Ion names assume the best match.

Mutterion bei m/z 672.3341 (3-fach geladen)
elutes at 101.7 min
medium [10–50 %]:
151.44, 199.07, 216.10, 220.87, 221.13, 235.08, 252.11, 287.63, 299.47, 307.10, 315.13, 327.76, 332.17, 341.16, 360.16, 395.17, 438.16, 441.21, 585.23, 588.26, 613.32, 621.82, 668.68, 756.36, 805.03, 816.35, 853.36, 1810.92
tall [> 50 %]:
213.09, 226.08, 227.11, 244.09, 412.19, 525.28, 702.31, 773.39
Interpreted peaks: 227.11 y2 +HA; 341.16 y3 +N; 412.19 y4 +A; 525.28 y5 +L; 773.39 y7 +TF; 244.09 b2 +EN; 702.31 b6; 816.35 b7 +N; 395.17 y4-NH3; 226.08 b2-H2O; 438.16 b4-H2O; 585.23 b5-H2O; 216.10 a2; 213.09 int PD; 252.11 int NH; 315.13 int NEA; 360.16 int PDF
Shortlist:
* ENPDFVNEALLTFLANHA, 0.90
PTMs: none | Elemental formula: C91H135N23O29 | Error: +0.4 ppm | Explained intensity: 67% | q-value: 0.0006 | Measured neutral mass: 2013.980 Da | Order taken from the database: E1-N2, P3-V6, E8-L11, T12-F13, H17-A18

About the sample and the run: Proteolysis was carried out with trypsin. Instrument: Q Exactive (fragmentation by HCD).